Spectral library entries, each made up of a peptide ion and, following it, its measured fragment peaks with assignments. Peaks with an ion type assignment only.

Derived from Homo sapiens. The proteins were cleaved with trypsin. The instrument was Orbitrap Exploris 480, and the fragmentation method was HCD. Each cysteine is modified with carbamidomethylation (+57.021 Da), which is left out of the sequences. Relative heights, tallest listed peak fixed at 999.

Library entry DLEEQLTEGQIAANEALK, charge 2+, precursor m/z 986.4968
129.10 [170] y1-H2O
130.09 [105] y1-NH3
147.11 [175] y1
201.12 [498] a2
229.12 [432] b2
231.10 [67] int(TE)
240.10 [70] int(EQ-H2O)
241.08 [99] int(EE-H2O)
242.15 [102] int(QL)
243.13 [60] int(LE)
258.11 [126] int(EQ)
259.09 [217] int(EE)
260.20 [128] y2
315.13 [61] int(EGQ)
331.23 [82] y3
358.16 [316] b3
369.14 [198] int(EEQ-H2O)
387.15 [152] int(EEQ)
459.21 [67] a4
460.28 [71] y4
469.19 [57] b4-H2O
487.20 [223] b4
574.32 [236] y5
597.25 [87] b5-H2O
615.26 [240] b5
645.36 [312] y6
716.39 [596] y7
728.35 [177] b6
811.38 [71] b7-H2O
829.39 [113] b7
829.48 [230] y8
940.42 [60] b8-H2O
957.53 [109] y9
977.49 [76] precursor-H2O++
1014.56 [782] y10
1143.60 [455] y11
1226.63 [76] y12-H2O
1244.65 [999] y12
1357.73 [450] y13
1468.75 [91] y14-NH3
1485.80 [149] y14
1614.82 [70] y15
Confidence: 99%

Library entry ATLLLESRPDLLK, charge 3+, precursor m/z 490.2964
129.10 [438] y1-H2O
130.09 [446] y1-NH3
145.10 [813] a2
147.11 [826] y1
155.08 [156] b2-H2O
173.09 [558] b2
187.14 [451] y3++
197.13 [108] int(TL-H2O)
199.18 [780] int(LL-CO)
215.14 [246] int(TL)
227.18 [423] int(LL)
243.13 [49] int(LE)
260.20 [191] y2
268.17 [403] b3-H2O
286.18 [43] b3
328.22 [47] int(TLL)
373.28 [188] y3
414.75 [147] y7++
456.22 [46] int(SRPD)
479.27 [157] y8++
535.81 [829] y9++
585.36 [97] y5
592.36 [999] y10++
648.90 [618] y11++
699.42 [78] y12++
699.92 [83] y12++ M+1
828.49 [310] y7
939.53 [71] y8-H2O
957.54 [577] y8
1052.61 [43] y9-H2O
1053.60 [55] y9-NH3
1070.62 [678] y9
1183.71 [164] y10
Confidence: 99%